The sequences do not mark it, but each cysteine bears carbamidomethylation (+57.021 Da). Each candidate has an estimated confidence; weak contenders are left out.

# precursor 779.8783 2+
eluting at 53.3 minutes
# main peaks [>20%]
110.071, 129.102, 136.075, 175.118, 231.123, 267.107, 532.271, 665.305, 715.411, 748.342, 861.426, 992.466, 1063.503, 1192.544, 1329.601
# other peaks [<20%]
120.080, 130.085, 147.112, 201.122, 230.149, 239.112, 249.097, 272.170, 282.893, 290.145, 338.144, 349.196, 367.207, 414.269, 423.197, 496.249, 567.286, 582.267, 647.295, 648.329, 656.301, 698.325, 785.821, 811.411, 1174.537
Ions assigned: y11++ = 665.305, y9 = 1063.503, y10 = 1192.544, y1 = 175.118, imm H = 110.071, internal HE = 267.107, y4 = 532.271, y8 = 992.466, y7 = 861.426, y11 = 1329.601, y6 = 748.342, y2 = 290.145, b2 = 230.149, b3-H2O = 349.196, y5 = 647.295, internal HE-CO = 239.112, b4 = 496.249, y11-H2O++ = 656.301, b5 = 567.286, b6 = 698.325, internal HE-H2O = 249.097, b3 = 367.207, internal HEA = 338.144, y10-H2O = 1174.537, b7 = 811.411
Best match: TKHEAMITDLEDR (99%)
Formula: C64H107N19O24S
Mass error: -2.3 ppm
Matched intensity: 75%
Bond coverage: 10 of 12
Taxon: Sparus aurata
Order not fixed by the main ion series: T1-K2, L10-E11

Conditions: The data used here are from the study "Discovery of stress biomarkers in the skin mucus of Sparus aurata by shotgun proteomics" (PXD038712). The sample was sourced from Sparus aurata. Sample conditions: material: skin mucus; treatment: hypoxia. Digestion was done with trypsin. Spectra from Q Exactive.